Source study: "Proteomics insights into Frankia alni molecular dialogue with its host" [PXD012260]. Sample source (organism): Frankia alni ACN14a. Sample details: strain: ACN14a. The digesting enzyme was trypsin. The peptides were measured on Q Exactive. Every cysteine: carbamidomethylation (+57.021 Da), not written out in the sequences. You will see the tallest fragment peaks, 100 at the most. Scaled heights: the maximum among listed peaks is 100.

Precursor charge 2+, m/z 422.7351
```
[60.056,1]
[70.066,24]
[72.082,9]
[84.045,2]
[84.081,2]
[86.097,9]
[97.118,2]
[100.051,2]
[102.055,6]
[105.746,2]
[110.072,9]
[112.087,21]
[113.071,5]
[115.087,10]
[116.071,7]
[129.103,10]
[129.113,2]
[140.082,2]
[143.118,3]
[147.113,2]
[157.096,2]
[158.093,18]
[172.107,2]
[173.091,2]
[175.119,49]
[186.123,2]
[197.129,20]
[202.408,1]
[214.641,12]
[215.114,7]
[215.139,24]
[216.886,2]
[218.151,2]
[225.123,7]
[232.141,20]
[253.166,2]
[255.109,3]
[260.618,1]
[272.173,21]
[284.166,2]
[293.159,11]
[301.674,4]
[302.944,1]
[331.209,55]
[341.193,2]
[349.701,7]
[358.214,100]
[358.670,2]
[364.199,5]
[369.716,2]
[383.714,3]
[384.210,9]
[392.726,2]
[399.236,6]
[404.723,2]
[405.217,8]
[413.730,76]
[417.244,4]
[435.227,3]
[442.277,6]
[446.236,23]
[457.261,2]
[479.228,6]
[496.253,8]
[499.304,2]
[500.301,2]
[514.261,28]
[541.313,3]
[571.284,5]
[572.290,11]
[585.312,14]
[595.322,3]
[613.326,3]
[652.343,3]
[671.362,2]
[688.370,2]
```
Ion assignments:
y1 +R 175.119
y2 +G 232.141
y3 +V 331.209
y4 +D 446.236
y5^2 +R 301.674
y6^2 +L 358.214
b3 +ELR 399.236
b4 +D 514.261
b5 +V 613.326
y1-NH3 158.093
y2-NH3 215.114
y5-NH3 585.312
y5-NH3^2 293.159
y6-NH3^2 349.701
b2-H2O 225.123
b4-H2O 496.253
b5-H2O 595.322
b6-H2O 652.343
a1 102.055
a2 215.139
prec-H2O^2 413.730
int. VG-CO 129.103
int. VG 157.096
V immonium 72.082
E-H2O immonium 84.045
L/I immonium 86.097
R-NH3 immonium 112.087
R immonium 129.113
Interpretation: ELRDVGR
How sure: 99%
Mods: none
Elemental formula: C34H61N13O12
Neutral mass: 843.456 Da
Stretches of unproven order: none